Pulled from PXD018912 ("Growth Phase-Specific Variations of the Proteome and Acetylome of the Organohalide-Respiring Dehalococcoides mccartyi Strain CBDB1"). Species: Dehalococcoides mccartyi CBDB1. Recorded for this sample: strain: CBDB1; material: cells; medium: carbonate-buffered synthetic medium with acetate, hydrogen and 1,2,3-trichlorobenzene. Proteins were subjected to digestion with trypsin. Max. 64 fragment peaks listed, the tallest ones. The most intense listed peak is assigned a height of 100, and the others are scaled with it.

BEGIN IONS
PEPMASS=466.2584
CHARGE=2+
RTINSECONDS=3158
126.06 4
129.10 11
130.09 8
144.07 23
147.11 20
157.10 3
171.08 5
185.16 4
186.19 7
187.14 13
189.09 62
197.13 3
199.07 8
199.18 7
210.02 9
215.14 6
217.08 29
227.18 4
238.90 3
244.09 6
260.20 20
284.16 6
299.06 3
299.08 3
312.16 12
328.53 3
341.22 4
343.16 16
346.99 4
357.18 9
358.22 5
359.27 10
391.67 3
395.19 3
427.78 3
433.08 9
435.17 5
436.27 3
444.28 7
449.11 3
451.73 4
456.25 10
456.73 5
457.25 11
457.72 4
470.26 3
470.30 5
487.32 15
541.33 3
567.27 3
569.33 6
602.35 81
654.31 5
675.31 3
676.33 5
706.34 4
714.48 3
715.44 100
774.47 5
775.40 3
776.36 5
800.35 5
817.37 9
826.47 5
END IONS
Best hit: DTLDQVLK
Confidence in the match: 0.99
Theoretical neutral mass: 930.5022 Da
Error: +0.0 ppm
Matched intensity: 70%
Protein: Ribonuclease PH (rph, Q3ZYH8)
Peak assignments:
m/z 147.11: y1
m/z 260.20: y2
m/z 359.27: y3
m/z 487.32: y4
m/z 602.35: y5
m/z 715.44: y6
m/z 358.22: y6++
m/z 217.08: b2
m/z 129.10: y1-H2O
m/z 130.09: y1-NH3
m/z 470.30: y4-NH3
m/z 199.07: b2-H2O
m/z 312.16: b3-H2O
m/z 654.31: b6-H2O
m/z 189.09: a2
m/z 457.25: parent-H2O++
m/z 187.14: internal TL-CO
m/z 197.13: internal TL-H2O
m/z 215.14: internal TL
m/z 244.09: internal DQ
m/z 341.22: internal QVL
m/z 343.16: internal DQV
m/z 357.18: internal LDQ
m/z 456.25: internal LDQV